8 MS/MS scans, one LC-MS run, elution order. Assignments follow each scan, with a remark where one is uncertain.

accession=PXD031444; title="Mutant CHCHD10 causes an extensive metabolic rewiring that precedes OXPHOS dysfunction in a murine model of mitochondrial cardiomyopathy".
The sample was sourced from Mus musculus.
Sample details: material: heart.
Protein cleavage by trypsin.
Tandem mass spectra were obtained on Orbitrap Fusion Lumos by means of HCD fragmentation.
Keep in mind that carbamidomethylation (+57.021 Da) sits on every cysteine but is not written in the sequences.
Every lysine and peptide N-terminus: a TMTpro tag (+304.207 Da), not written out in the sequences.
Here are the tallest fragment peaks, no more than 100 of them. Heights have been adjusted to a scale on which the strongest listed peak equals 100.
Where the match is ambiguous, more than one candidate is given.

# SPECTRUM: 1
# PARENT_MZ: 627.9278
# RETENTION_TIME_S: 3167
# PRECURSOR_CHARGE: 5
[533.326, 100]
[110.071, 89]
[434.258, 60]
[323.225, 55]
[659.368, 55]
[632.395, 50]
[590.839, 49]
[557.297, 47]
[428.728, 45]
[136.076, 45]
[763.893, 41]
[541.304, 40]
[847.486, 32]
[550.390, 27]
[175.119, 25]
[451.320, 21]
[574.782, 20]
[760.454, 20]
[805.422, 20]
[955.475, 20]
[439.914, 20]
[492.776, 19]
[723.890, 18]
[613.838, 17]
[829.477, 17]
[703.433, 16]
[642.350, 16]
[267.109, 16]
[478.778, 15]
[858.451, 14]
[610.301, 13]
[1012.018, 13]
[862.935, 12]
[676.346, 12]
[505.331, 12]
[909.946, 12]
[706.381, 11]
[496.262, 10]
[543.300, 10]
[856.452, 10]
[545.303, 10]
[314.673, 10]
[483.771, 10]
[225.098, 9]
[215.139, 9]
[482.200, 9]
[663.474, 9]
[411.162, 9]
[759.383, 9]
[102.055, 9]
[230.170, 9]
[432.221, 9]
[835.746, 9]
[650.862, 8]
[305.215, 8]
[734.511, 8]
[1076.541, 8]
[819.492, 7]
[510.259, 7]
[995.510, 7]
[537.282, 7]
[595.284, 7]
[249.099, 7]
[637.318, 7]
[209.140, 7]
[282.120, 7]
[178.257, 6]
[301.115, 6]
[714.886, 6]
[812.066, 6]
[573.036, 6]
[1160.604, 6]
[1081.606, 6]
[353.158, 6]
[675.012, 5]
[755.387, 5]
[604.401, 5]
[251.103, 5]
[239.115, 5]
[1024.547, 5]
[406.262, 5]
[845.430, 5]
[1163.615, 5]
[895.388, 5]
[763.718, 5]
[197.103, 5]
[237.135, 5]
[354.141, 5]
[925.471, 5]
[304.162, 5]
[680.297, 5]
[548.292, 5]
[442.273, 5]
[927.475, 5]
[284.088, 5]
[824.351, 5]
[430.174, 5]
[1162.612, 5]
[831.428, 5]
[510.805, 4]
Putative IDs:
* EVVAGSHELGQDYEHVTMLQERFR picked at isotope +1 (90%)
From protein: Spectrin beta chain, non-erythrocytic 1 (Sptbn1, Q62261)
Residues whose order the peaks leave open: H15-F23
Marked peaks:
* 533.326 = b2
* 110.071 = imm(H)
* 434.258 = b1
* 632.395 = b3
* 557.297 = b8++
* 136.076 = imm(Y)
* 763.893 = b12++
* 847.486 = b6
* 175.119 = y1
* 760.454 = b5
* 492.776 = b7++
* 613.838 = b9++
* 829.477 = b6-H2O
* 703.433 = b4
* 642.350 = b10++
* 267.109 = int HE
* 505.331 = a2
* 909.946 = b14++
* 706.381 = b11++
* 483.771 = b7-H2O++
* 225.098 = int SH
* 411.162 = int GSHE
* 102.055 = imm(E)
* 305.215 = intact tag
* 819.492 = a6
* 249.099 = int HE-H2O
* 209.140 = int HV-CO
* 282.120 = int GSH
* 301.115 = int GQD
* 353.158 = int AGSH
* 755.387 = b12-NH3++
* 604.401 = a3
* 239.115 = int HE-CO
* 406.262 = a1
* 845.430 = b13++
* 1163.615 = y9-NH3 isotope
* 197.103 = int SH-CO
* 237.135 = int HV
* 354.141 = int SHE
* 548.292 = b8-H2O++
* 430.174 = int YEH
* 1162.612 = y9-NH3

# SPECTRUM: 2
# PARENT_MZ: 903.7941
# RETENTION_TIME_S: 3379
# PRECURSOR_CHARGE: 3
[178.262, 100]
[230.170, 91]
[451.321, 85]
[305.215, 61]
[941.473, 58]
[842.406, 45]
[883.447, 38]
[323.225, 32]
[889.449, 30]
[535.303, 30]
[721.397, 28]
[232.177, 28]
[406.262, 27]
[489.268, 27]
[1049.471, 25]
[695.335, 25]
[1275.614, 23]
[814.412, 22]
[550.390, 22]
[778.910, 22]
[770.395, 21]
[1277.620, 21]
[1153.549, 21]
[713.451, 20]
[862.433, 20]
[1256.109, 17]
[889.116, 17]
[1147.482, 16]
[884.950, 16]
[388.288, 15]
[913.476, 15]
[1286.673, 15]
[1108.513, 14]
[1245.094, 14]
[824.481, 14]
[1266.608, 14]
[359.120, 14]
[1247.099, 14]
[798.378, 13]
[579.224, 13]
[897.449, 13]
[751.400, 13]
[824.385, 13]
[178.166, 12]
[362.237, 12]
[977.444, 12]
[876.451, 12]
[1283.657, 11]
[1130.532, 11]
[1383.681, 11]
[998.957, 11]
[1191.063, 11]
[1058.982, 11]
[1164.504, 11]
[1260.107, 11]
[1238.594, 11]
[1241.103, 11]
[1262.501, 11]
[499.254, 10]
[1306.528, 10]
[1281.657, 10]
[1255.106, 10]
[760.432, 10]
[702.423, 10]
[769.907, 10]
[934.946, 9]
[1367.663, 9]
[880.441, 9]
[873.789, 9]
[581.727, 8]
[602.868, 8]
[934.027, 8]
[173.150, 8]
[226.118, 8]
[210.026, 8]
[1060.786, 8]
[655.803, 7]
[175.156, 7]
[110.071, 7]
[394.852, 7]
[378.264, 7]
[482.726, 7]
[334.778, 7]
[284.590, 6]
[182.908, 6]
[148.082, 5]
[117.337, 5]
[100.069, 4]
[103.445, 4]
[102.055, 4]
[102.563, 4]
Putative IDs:
* TECFVPDDKEEYVK + a calcium ion in place of two protons (+37.947 Da) (site open) (90%)
From protein: Myosin-6 (Myh6, Q02566)
Marked peaks:
* 451.321 = y1
* 305.215 = intact tag
* 941.473 = b5
* 842.406 = b4
* 535.303 = b2
* 406.262 = b1
* 695.335 = b3
* 814.412 = a4
* 550.390 = y2
* 778.910 = y7++
* 770.395 = y7-NH3++
* 1153.549 = b7
* 713.451 = y3
* 884.950 = y9++
* 913.476 = a5
* 824.481 = y4-H2O
* 824.385 = b4-H2O
* 998.957 = b11++
* 1306.528 = b8
* 702.423 = y6++
* 769.907 = y7-H2O++
* 378.264 = a1
* 102.055 = imm(E)

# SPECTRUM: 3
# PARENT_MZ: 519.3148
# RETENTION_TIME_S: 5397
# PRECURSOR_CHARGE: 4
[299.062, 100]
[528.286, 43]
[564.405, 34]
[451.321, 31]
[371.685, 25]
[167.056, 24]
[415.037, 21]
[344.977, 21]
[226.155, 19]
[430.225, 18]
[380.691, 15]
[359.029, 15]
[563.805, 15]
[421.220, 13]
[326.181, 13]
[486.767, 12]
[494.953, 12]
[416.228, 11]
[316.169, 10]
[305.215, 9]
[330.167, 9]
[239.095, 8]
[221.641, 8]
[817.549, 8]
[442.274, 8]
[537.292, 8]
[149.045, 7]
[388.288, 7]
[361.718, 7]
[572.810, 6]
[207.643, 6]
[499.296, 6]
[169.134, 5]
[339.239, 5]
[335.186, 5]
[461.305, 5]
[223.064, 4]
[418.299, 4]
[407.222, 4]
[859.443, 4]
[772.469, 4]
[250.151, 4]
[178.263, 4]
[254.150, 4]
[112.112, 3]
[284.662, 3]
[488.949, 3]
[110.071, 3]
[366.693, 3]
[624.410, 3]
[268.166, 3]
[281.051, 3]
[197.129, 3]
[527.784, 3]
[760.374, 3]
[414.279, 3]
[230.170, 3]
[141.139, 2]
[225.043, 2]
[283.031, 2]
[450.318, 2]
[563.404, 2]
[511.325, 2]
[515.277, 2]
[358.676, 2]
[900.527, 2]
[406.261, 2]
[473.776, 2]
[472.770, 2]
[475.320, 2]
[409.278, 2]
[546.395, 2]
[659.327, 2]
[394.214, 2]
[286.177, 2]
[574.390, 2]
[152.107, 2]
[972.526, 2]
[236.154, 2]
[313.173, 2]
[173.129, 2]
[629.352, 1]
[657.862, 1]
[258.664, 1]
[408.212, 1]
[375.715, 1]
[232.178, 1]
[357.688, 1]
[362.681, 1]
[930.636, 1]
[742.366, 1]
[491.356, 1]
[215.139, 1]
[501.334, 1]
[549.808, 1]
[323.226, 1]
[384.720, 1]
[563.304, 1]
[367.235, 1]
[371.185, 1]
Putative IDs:
* HGCTVLTALGT(-18.01)ILK (85%)
From protein: Myoglobin (Mb, P04247)
Residues whose order the peaks leave open: T11-I12
Marked peaks:
* 528.286 = b7-H2O++
* 564.405 = y2
* 451.321 = y1
* 371.685 = b4-H2O++
* 430.225 = b5++
* 380.691 = b4++
* 563.805 = b8-H2O++
* 421.220 = b5-H2O++
* 486.767 = b6++
* 305.215 = intact tag
* 330.167 = b3++
* 221.641 = b1++
* 817.549 = y5
* 442.274 = b1
* 537.292 = b7++
* 572.810 = b8++
* 499.296 = b2
* 169.134 = int T(-18.01)I-CO
* 859.443 = b5
* 250.151 = b2++
* 254.150 = int LGT(-18.01)
* 110.071 = imm(H)
* 268.166 = int LTA-H2O
* 197.129 = int T(-18.01)I
* 760.374 = b4
* 414.279 = a1
* 409.278 = y5++
* 546.395 = y2-H2O
* 659.327 = b3
* 286.177 = int LTA
* 972.526 = b6
* 629.352 = b9++
* 657.862 = b10++
* 930.636 = y6
* 742.366 = b4-H2O
* 215.139 = int LT
* 501.334 = y7++
* 367.235 = int LGT(-18.01)I

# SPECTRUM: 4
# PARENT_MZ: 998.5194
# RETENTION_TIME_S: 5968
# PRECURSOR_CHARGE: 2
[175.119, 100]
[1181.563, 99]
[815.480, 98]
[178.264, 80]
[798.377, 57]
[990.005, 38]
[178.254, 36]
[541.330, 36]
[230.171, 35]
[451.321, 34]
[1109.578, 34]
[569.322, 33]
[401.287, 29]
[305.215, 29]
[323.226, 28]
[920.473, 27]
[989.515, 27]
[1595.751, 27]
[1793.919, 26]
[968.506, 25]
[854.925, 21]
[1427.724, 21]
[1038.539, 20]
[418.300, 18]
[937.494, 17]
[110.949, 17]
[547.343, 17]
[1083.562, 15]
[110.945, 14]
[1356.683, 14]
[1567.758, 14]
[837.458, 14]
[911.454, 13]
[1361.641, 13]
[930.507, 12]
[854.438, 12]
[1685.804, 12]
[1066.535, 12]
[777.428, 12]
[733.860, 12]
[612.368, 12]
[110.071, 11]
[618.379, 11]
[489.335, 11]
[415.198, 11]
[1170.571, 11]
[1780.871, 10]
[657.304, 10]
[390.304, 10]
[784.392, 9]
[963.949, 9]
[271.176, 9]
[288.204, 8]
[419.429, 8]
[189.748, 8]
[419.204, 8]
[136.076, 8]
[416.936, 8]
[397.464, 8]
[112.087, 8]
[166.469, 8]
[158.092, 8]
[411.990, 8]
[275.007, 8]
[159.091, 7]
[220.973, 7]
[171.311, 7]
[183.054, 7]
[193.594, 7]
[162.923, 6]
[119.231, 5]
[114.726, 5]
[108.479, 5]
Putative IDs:
* LEAPAEEDVWEILR and a sodium ion in place of a proton (+21.982 Da), position not fixed by the fragments (90%)
From protein: Myosin-binding protein C, cardiac-type (Mybpc3, O70468)
Marked peaks:
* 175.119 = y1
* 1181.563 = b8
* 815.480 = y6
* 990.005 = parent-NH3++
* 541.330 = a2
* 569.322 = b2
* 401.287 = y3
* 305.215 = intact tag
* 989.515 = parent-H2O++
* 1595.751 = b11
* 1427.724 = y12
* 1038.539 = a7
* 418.300 = b1
* 937.494 = b6
* 1356.683 = y11
* 1567.758 = a11
* 930.507 = y7
* 1066.535 = b7
* 612.368 = a3
* 415.198 = int VWE
* 1170.571 = y9-H2O
* 390.304 = a1
* 271.176 = y2-NH3
* 288.204 = y2
* 112.087 = imm(R-NH3)
* 158.092 = y1-NH3
* 159.091 = imm(W)

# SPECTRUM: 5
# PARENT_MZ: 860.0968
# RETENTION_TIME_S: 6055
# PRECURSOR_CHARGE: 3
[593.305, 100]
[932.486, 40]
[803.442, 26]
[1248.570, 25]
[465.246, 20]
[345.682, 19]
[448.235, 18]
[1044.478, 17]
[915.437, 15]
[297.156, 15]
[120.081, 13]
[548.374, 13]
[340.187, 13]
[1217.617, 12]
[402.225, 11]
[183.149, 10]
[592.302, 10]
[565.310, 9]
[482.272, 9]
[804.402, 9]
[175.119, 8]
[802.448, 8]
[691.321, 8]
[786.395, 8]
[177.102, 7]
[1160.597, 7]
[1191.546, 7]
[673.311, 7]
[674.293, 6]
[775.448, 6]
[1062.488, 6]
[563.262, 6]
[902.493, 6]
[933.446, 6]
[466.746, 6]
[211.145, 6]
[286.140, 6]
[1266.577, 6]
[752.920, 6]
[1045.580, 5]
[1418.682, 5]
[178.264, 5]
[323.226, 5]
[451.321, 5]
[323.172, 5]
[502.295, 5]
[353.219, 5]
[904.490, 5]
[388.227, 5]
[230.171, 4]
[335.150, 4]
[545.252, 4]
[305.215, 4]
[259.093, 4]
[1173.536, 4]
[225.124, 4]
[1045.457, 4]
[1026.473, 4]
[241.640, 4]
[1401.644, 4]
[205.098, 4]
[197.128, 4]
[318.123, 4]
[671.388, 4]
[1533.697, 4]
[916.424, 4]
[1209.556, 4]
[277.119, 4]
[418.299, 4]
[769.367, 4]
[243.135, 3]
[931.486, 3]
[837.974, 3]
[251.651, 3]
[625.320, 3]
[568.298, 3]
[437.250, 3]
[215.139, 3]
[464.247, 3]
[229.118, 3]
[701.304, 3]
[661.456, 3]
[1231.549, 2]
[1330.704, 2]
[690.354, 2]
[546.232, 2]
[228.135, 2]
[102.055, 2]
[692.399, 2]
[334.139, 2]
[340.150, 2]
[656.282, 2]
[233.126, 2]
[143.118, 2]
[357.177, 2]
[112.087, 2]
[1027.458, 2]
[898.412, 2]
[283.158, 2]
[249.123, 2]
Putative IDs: no confident match

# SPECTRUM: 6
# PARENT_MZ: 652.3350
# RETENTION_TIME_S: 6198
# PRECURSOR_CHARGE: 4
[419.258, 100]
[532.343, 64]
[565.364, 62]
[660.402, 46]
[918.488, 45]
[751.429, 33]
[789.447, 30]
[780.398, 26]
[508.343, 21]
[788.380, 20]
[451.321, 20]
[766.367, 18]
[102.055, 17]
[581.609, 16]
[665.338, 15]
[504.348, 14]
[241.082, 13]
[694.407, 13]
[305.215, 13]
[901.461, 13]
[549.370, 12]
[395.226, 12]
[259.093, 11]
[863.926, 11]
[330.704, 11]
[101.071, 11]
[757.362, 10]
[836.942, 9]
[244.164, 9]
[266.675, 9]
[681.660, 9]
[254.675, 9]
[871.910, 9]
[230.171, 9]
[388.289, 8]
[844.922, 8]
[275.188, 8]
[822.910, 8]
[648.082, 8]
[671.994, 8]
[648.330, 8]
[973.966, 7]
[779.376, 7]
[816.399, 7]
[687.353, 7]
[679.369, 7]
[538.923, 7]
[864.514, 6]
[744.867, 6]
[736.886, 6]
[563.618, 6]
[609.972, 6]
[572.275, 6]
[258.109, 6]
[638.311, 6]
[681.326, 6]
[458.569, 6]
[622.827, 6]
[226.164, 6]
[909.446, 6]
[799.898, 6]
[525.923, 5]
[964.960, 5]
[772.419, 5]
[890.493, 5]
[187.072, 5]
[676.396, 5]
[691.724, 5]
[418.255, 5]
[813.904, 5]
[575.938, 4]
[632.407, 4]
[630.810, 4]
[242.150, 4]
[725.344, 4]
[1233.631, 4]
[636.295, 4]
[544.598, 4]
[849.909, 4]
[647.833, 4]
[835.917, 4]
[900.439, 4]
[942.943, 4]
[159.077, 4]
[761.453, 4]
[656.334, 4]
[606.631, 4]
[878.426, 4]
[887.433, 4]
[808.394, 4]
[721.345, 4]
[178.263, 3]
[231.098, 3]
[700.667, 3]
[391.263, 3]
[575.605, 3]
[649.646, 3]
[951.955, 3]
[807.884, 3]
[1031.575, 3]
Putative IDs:
* NLQEEISDLTEQLGEGGK with a calcium ion in place of two protons (+37.947 Da) (unlocalised) (90%)
From protein: Myosin-6 (Myh6, Q02566)
Marked peaks:
* 419.258 = b1
* 532.343 = b2
* 565.364 = y3
* 660.402 = b3
* 918.488 = b5
* 751.429 = y5
* 789.447 = b4
* 508.343 = y2
* 788.380 = y12++
* 451.321 = y1
* 102.055 = imm(E)
* 504.348 = a2
* 241.082 = int EE-H2O
* 694.407 = y4
* 305.215 = intact tag
* 901.461 = b5-NH3
* 259.093 = int EE
* 101.071 = imm(Q)
* 254.675 = y2++
* 844.922 = y13++
* 648.082 = parent-NH3++++
* 648.330 = parent-NH3++++ isotope
* 973.966 = y15++
* 779.376 = y12-H2O++
* 687.353 = y10++
* 864.514 = y6
* 744.867 = y11++
* 258.109 = int QE
* 226.164 = y1++
* 909.446 = y14++
* 964.960 = y15-H2O++
* 772.419 = b4-NH3
* 890.493 = a5
* 187.072 = int GE
* 676.396 = y4-H2O
* 632.407 = a3
* 630.810 = y9++
* 242.150 = int LQ
* 1233.631 = b8
* 647.833 = parent-H2O++++
* 835.917 = y13-H2O++
* 900.439 = y14-H2O++
* 159.077 = int GE-CO
* 761.453 = a4
* 231.098 = int EE-CO
* 391.263 = a1
* 1031.575 = b6

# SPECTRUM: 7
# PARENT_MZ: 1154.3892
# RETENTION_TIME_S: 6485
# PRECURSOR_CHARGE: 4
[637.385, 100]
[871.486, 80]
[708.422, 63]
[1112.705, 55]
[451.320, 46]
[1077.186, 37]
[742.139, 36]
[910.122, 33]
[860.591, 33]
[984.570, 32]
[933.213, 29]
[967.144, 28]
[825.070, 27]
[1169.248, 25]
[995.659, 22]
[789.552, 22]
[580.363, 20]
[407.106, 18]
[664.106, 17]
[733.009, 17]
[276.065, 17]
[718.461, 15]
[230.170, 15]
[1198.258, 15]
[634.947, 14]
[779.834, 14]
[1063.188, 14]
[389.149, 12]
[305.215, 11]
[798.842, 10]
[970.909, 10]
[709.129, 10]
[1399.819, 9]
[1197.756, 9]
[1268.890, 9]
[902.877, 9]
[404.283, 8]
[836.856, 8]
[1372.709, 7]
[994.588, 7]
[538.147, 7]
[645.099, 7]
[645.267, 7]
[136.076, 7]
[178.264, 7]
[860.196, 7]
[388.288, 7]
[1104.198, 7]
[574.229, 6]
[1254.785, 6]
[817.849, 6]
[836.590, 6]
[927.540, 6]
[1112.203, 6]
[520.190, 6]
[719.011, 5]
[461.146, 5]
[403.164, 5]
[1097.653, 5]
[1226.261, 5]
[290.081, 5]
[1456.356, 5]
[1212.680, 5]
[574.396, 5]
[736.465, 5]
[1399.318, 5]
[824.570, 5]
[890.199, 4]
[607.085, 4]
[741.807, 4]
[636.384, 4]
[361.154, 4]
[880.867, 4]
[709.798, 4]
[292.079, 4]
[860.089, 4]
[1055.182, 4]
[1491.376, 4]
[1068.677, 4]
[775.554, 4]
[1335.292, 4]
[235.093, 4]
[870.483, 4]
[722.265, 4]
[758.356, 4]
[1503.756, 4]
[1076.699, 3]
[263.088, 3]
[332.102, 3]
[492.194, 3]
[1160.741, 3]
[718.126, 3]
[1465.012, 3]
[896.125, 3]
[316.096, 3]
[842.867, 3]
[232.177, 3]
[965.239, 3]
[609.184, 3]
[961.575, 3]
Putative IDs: no reliable match

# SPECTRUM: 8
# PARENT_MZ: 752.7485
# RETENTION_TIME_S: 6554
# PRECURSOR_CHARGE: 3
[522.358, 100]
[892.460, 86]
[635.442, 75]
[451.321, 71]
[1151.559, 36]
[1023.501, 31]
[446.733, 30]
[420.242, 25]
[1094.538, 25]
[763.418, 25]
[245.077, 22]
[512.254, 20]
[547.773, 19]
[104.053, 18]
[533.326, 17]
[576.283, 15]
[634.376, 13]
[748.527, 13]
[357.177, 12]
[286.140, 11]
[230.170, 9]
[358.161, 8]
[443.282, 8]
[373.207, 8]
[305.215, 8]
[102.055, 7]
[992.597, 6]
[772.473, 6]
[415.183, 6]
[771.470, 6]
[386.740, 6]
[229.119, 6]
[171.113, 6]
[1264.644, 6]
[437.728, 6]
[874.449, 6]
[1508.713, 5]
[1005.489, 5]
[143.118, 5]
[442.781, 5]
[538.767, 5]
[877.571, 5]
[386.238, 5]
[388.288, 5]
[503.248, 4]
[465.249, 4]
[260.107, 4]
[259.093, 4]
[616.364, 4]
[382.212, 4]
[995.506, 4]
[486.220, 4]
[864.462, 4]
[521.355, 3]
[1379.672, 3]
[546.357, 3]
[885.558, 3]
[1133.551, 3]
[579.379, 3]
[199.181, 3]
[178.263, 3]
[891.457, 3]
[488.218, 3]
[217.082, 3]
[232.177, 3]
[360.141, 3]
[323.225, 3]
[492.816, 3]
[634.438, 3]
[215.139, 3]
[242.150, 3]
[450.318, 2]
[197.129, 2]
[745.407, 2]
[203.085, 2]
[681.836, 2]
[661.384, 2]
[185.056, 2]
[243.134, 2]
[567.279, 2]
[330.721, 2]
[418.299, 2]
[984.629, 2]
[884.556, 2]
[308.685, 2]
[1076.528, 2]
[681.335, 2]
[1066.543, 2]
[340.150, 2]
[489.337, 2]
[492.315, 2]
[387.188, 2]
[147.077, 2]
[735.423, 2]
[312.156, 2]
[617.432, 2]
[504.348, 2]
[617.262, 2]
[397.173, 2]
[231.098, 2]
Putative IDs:
* N(+0.98)LTEEMAGLDEIIAK (99%)
From protein: Myosin-6 (Myh6, Q02566)
Residues whose order the peaks leave open: none
Marked peaks:
* 522.358 = y2
* 892.460 = b5
* 635.442 = y3
* 451.321 = y1
* 1151.559 = b8
* 1023.501 = b6
* 420.242 = b1
* 1094.538 = b7
* 763.418 = b4
* 245.077 = int DE
* 104.053 = imm(M)
* 533.326 = b2
* 634.376 = b3
* 748.527 = y4
* 357.177 = int AGLD
* 286.140 = int GLD
* 358.161 = int LDE
* 305.215 = intact tag
* 102.055 = imm(E)
* 992.597 = y6
* 415.183 = int GLDE
* 229.119 = int LD
* 171.113 = int GL
* 1264.644 = b9
* 874.449 = b5-H2O
* 1508.713 = b11
* 1005.489 = b6-H2O
* 143.118 = int GL-CO
* 877.571 = y5
* 260.107 = int MAG
* 259.093 = int EE
* 616.364 = b3-H2O
* 995.506 = a6
* 864.462 = a5
* 1379.672 = b10
* 1133.551 = b8-H2O
* 217.082 = int DE-CO
* 360.141 = int TEE
* 215.139 = int LT
* 242.150 = int AGL
* 197.129 = int LT-H2O
* 745.407 = b4-H2O
* 203.085 = int MA
* 243.134 = int EI
* 1076.528 = b7-H2O
* 1066.543 = a7
* 340.150 = int LDE-H2O
* 735.423 = a4
* 617.432 = y3-H2O
* 504.348 = y2-H2O
* 231.098 = int TE